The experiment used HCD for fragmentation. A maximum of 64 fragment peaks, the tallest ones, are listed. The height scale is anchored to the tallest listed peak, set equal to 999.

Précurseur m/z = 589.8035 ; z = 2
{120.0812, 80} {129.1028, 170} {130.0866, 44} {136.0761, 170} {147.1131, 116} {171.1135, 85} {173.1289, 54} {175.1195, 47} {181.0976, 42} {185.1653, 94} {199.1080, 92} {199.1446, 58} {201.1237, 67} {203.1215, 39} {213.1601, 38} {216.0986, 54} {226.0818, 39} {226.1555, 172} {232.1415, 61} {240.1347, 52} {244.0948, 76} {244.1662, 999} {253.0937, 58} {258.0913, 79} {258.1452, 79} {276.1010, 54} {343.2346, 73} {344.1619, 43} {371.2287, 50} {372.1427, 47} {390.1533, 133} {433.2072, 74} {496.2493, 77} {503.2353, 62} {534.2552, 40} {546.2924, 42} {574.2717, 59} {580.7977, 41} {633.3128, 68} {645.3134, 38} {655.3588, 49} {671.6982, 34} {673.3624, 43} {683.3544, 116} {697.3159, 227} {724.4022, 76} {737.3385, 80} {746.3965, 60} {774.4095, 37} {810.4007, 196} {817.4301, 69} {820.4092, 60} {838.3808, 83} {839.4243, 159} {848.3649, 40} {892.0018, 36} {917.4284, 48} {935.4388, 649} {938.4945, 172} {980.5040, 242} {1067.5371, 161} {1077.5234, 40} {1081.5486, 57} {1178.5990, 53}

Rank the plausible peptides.
PTYALHHDPK
Conf.: near certain

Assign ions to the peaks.
244.17: y2
935.44: b8
980.50: y8
226.16: y2-H2O
129.10: y1-H2O
136.08: imm(Y)
390.15: internal-HHD
147.11: y1
683.35: b6
199.11: b2
171.11: a2
496.25: y4
433.21: b4
817.43: y7
633.31: y5
503.24: internal-LHHD
820.41: b7
746.40: y6
253.09: internal-HD
1081.55: y9
1178.60: p
655.36: a6
917.43: b8-H2O
130.09: y1-NH3
344.16: b3-H2O
546.29: b5
181.10: b2-H2O
580.80: p-H2O^2

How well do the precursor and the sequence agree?
The calculated m/z equals 589.8013; accordingly, the error equals +3.8 ppm.